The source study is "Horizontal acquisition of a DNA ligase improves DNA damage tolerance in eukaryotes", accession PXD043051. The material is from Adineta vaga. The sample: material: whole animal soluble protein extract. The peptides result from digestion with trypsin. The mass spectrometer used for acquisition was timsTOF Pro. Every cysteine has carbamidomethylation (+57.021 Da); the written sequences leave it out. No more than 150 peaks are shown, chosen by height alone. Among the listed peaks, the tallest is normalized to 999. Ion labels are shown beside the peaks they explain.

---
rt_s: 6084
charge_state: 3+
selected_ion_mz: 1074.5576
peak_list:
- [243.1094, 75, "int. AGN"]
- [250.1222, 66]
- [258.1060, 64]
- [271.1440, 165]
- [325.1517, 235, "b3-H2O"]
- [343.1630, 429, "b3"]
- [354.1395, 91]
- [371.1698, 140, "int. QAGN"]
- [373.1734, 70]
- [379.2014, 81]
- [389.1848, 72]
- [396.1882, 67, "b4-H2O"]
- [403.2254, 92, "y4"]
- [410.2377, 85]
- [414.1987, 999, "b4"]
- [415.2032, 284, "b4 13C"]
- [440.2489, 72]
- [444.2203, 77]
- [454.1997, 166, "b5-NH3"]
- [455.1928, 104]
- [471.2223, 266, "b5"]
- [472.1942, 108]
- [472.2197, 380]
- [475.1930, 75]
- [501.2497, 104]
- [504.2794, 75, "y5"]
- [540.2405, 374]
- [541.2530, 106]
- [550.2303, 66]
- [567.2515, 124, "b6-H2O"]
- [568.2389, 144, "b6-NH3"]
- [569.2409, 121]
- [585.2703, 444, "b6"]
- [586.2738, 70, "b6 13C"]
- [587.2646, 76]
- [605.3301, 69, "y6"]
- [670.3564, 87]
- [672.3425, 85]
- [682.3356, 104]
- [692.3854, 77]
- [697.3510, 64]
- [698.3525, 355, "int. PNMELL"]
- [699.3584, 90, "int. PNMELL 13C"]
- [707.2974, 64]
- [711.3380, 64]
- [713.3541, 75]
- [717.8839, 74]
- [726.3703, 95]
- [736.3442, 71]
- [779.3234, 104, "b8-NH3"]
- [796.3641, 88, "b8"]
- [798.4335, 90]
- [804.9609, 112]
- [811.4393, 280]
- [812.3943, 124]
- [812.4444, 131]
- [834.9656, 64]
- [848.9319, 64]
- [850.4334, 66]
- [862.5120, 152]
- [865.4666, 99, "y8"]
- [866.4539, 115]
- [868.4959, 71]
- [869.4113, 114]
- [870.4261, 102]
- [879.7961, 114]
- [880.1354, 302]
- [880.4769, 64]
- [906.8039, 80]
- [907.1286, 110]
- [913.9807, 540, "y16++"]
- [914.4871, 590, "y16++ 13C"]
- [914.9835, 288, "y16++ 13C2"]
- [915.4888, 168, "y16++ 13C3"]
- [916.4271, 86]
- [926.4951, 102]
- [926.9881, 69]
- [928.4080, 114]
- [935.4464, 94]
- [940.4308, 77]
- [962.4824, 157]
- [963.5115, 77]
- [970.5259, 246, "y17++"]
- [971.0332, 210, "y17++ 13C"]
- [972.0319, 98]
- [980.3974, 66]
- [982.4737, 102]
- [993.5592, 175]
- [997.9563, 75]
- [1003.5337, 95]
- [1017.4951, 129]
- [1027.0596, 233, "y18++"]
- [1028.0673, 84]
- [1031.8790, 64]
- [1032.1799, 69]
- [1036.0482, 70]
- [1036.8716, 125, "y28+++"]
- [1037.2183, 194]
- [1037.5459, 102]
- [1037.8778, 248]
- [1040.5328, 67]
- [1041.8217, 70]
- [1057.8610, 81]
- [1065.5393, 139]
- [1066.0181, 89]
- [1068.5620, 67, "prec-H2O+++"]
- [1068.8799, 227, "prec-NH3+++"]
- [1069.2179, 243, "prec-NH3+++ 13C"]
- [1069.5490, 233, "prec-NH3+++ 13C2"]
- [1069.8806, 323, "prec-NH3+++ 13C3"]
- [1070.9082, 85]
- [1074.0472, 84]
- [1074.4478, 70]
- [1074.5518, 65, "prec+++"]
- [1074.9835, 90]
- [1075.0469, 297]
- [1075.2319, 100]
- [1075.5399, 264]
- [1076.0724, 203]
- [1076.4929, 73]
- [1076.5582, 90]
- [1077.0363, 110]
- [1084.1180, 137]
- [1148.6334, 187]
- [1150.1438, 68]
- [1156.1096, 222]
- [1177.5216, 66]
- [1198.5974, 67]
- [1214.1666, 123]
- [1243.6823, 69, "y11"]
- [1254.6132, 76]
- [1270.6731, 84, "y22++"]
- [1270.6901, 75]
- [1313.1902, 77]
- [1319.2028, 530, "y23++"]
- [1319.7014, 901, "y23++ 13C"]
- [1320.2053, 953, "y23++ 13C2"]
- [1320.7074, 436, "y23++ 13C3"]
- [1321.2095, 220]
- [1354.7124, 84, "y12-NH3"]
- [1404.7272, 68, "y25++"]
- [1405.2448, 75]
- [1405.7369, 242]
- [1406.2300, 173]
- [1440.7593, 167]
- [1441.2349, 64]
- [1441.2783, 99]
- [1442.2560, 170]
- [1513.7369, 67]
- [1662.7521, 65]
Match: [+42.0106]-ATQAGNPNMELLIPMINQLQHIFTTANAK - very strong
PTMs: acetylation on the N-terminus; Molecular formula: C141H229N39O43S2; Monoisotopic mass: 3220.6373 Da; Share of listed intensity explained: 48%